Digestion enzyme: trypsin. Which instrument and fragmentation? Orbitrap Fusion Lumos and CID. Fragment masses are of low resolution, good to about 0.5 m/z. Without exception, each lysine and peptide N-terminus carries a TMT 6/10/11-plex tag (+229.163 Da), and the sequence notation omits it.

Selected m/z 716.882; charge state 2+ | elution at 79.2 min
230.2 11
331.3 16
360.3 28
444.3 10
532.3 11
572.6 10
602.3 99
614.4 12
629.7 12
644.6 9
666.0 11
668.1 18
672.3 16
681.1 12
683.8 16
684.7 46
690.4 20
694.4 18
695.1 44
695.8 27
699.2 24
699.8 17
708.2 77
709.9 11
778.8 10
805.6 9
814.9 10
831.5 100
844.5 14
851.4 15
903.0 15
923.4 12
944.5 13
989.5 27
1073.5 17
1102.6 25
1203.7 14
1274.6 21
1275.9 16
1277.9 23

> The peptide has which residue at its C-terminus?
R, that is, arginine.

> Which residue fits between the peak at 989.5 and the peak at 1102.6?
The two peaks differ by 113.1; this matches leucine or isoleucine (L/I), residue mass 113.1.

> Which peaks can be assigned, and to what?
y_3 at 360.3, y_9 at 989.5, y_10 at 1102.6, b_1 at 331.3, b_2 at 444.3, b_7 at 944.5, b_8 at 1073.5, y_5 or b_4 at 602.3, y_7 or b_6 at 831.5, parent-H2O^2+ at 708.2

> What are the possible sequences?
TISANDLENAR
P(correct): 99%

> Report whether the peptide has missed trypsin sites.
Count: 0.

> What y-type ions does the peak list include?
y3, y9 and y10.